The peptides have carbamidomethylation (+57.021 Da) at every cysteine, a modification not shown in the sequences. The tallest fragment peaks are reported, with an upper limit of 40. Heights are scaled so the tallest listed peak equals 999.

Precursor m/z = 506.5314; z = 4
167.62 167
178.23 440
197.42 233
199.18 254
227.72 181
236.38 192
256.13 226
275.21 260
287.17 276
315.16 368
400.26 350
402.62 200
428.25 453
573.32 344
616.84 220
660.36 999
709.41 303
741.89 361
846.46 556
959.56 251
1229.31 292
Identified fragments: {"y2 +KK": 275.21, "y6": 709.41, "y7 +H": 846.46, "y8 +L": 959.56, "y10++ +SV": 573.32, "y11++ +S": 616.84, "y12++ +S": 660.36, "y13++ +Y": 741.89, "b5": 428.25, "a2": 199.18, "a5": 400.26, "int(LGSG)": 315.16}
Peptide call: ILGSGIYSSSVLHGMVFKK, probability 99%
Error: -0.4 ppm
Bond coverage: 9 of 18
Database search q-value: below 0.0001
Observed mass: 2022.096 Da
Stretches of unproven order: I1-G5, S10-V11, G14-F17

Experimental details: In terms of species, the sample is from Mus musculus. Recorded for this sample: strain: C57; material: sensorimotor cortex homogenate; treatment: alpha-synuclein preformed fibrils; time: 3 months post-injection; extract: phosphopeptide enrichment (PolyMAC). Protease used: trypsin. The fragmentation method was HCD, and the measurements were made on Orbitrap Fusion Lumos.